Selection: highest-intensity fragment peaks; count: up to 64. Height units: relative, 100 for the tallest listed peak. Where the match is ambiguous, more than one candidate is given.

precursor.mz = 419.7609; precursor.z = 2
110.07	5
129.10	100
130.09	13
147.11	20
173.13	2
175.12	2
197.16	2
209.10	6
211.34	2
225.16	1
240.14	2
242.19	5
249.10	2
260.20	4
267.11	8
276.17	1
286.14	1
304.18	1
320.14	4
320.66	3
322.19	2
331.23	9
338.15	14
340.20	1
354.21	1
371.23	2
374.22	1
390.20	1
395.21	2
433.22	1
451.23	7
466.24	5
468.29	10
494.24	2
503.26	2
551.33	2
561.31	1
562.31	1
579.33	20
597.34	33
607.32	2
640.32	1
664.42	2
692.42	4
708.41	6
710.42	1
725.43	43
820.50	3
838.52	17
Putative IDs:
* IKEHALK (almost certain)
Mods: none
Precursor error: +0.0 ppm
Explained intensity: 91%
Taxon: Bacillus subtilis
Observed mass: 837.507 Da
What each peak is: y1 at 147.11 | y2 at 260.20 | y3 at 331.23 | y4 at 468.29 | y5 at 597.34 | y6 at 725.43 | b2 at 242.19 | b3 at 371.23 | b5 at 579.33 | b6 at 692.42 | y1-H2O at 129.10 | y1-NH3 at 130.09 | y6-NH3 at 708.41 | y6-H2O++ at 354.21 | b2-NH3 at 225.16 | b5-H2O at 561.31 | b5-NH3 at 562.31 | a5 at 551.33 | a6 at 664.42 | precursor at 838.52 | internal-HA at 209.10 | internal-EH-H2O at 249.10 | internal-EH at 267.11 | internal-EHA-H2O at 320.14 | internal-HAL at 322.19 | internal-EHA at 338.15 | internal-KEH at 395.21 | internal-EHAL at 451.23 | internal-KEHA at 466.24 | Imm-H at 110.07

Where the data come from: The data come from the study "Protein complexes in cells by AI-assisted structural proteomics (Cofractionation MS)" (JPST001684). The sample was sourced from Bacillus subtilis subsp. subtilis str. 168. Sample details: strain: 168. Proteins were proteolysed with trypsin. Spectra from Q Exactive.